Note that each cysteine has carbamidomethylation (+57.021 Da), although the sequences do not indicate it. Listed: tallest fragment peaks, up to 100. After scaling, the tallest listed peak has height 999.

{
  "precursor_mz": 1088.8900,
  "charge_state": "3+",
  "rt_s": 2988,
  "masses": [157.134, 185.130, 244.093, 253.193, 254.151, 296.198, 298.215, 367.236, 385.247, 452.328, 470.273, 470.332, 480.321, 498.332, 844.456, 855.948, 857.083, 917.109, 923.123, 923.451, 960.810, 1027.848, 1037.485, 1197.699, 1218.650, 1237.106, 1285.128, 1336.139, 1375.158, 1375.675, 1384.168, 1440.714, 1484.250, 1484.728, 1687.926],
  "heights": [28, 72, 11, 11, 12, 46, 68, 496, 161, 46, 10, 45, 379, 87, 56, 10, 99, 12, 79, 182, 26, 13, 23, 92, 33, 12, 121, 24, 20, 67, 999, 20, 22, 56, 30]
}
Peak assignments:
- 1037.485: y19++
- 1285.128: y24++
- 1384.168: y26++ +PT
- 1440.714: y27++ +I
- 185.130: b2+ +AI
- 298.215: b3+ +I
- 385.247: b4+ +S
- 498.332: b5+ +I
- 1375.158: y26-H2O++
- 367.236: b4-H2O+
- 480.321: b5-H2O+
- 157.134: a2+
Putative peptide: AIISIPTPPVTTPEGDDRPESPEYSGGNIVR
Est. probability: 0.60
Next best: something unlisted (0.40)

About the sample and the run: Sample: Homo sapiens. Which fragmentation method? HCD.